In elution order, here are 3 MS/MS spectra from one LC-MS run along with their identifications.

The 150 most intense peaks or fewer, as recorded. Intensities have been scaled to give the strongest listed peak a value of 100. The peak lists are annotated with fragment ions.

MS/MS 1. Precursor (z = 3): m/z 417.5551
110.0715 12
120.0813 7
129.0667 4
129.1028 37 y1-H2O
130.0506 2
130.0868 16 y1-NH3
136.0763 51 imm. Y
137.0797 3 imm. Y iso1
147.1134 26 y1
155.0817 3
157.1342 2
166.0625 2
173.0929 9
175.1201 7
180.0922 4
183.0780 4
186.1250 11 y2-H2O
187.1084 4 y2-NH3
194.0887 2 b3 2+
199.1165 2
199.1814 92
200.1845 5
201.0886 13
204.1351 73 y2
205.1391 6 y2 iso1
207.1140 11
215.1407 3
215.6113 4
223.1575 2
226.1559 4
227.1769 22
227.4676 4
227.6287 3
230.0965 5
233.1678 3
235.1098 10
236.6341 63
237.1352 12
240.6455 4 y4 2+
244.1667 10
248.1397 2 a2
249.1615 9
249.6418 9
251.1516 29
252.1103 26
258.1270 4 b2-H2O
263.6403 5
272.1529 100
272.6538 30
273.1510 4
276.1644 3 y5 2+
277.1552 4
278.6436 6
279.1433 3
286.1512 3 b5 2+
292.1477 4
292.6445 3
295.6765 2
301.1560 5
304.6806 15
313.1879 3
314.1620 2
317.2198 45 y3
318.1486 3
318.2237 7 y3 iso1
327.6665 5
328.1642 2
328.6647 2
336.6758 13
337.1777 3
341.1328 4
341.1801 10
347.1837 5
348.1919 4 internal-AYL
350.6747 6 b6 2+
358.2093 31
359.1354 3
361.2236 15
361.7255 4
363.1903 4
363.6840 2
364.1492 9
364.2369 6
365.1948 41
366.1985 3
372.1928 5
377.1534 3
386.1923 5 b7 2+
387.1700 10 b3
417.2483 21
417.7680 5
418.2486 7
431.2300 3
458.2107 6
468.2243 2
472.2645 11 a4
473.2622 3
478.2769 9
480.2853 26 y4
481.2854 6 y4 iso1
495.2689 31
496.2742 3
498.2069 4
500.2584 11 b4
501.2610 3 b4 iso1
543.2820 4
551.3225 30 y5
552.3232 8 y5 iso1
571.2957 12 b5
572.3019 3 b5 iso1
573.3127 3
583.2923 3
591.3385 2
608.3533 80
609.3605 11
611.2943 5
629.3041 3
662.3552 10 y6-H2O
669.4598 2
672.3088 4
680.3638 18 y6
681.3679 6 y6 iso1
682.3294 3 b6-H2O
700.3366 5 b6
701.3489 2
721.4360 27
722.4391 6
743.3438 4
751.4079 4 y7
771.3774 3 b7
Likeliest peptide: M(ox)KE(-h2o)IAEAYLGK
How sure: 90%
Competing matches: none close
Precursor error: +4.6 ppm; Bond coverage: 8 of 10; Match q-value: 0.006

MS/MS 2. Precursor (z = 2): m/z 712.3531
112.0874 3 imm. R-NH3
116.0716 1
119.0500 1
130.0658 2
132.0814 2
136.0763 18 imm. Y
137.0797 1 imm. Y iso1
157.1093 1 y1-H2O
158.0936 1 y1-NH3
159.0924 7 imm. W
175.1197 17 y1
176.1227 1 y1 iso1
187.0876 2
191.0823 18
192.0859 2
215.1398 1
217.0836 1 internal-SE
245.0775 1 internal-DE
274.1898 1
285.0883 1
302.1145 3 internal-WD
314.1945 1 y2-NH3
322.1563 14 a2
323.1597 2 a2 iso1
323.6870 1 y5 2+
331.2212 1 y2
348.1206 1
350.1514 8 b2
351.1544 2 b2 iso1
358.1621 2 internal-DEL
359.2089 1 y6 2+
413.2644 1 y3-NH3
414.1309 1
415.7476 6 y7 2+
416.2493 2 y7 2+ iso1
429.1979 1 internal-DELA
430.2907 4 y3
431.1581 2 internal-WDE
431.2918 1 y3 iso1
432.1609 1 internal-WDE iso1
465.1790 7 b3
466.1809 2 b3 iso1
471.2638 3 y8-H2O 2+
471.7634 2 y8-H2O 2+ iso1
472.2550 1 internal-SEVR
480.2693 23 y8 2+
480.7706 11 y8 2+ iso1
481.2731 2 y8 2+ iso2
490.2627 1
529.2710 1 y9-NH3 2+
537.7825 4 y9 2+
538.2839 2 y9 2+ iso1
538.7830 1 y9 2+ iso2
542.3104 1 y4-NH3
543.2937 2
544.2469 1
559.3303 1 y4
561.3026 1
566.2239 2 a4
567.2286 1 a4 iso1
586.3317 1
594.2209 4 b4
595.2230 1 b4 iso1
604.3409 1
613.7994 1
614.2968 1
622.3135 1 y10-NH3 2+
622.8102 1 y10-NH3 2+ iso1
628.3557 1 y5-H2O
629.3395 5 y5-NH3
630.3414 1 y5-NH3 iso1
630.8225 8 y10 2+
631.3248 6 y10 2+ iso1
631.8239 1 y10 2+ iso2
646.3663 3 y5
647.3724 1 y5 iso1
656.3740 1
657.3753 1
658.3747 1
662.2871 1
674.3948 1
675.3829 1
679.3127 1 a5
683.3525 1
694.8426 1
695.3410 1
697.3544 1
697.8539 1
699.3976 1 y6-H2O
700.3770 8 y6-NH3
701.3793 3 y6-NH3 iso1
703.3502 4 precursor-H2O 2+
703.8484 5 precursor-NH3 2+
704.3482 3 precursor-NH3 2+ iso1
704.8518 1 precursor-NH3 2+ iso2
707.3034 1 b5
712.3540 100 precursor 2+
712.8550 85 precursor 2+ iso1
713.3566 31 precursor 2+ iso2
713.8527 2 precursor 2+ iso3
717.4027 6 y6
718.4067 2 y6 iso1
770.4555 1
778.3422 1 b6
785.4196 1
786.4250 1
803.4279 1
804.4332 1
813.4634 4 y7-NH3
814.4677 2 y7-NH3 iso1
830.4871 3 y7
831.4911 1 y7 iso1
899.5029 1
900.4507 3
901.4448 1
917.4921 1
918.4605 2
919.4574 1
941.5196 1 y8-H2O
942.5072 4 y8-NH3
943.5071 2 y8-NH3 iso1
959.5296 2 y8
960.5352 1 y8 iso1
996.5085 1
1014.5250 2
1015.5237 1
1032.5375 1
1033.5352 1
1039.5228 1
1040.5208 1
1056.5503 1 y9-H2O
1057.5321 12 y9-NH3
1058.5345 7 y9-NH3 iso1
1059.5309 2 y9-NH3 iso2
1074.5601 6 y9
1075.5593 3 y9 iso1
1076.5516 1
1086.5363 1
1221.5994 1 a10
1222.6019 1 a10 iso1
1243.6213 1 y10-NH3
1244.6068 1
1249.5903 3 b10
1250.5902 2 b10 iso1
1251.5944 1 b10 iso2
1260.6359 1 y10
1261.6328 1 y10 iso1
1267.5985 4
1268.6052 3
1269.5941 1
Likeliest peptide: YWDELASEVRR
How sure: 99%
Competing matches: none close
Precursor error: +1.7 ppm; Bond coverage: 10 of 10; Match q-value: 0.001

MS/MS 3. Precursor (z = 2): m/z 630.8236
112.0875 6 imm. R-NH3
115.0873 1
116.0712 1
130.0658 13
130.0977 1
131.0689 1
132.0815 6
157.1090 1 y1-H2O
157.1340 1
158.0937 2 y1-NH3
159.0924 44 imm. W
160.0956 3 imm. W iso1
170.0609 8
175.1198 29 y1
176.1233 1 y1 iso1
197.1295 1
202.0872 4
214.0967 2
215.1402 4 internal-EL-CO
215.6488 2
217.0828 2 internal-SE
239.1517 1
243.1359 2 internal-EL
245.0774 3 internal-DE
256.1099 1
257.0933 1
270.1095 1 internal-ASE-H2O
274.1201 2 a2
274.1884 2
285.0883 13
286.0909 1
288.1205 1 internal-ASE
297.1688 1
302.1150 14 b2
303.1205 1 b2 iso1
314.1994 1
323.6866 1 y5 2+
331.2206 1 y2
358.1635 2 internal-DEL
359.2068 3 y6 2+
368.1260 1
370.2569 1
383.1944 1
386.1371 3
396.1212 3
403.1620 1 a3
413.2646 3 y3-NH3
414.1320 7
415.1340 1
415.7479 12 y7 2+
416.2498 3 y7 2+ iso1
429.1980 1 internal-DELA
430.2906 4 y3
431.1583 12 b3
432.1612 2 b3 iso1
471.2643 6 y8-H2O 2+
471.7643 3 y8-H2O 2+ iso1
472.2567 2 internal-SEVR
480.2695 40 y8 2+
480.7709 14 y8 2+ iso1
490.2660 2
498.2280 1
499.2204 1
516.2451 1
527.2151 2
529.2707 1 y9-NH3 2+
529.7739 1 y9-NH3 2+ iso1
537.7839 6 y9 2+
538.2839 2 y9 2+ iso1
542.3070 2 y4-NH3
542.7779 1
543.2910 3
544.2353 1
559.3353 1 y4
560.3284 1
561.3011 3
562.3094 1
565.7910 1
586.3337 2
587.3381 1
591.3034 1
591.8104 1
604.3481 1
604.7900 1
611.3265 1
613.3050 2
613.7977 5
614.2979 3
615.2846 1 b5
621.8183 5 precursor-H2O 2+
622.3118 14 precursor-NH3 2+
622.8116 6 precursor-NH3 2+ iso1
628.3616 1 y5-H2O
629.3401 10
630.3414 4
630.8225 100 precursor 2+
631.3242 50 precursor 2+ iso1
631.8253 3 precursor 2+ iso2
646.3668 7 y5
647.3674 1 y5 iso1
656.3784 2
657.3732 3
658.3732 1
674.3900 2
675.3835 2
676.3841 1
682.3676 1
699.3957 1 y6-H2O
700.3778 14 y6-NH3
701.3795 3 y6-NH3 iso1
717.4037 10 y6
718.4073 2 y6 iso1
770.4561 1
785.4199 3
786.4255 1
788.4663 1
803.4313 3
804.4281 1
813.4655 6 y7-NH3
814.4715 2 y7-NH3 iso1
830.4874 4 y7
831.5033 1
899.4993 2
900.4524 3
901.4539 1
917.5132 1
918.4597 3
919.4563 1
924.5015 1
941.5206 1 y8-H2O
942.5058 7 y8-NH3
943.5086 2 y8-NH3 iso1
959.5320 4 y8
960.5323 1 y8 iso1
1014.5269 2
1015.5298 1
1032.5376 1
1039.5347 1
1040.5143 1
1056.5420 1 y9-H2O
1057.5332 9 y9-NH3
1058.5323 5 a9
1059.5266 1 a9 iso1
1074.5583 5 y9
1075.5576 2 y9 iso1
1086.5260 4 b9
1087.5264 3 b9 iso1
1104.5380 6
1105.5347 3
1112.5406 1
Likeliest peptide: WDELASEVRR
How sure: 99%
Competing matches: none close
Precursor error: +5.4 ppm; Bond coverage: 9 of 9; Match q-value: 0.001

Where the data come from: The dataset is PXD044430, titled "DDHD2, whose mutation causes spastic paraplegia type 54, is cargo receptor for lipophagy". Species sampled: Homo sapiens. enzyme=trypsin. MS2 spectra: HCD, acquired on Orbitrap Fusion Lumos.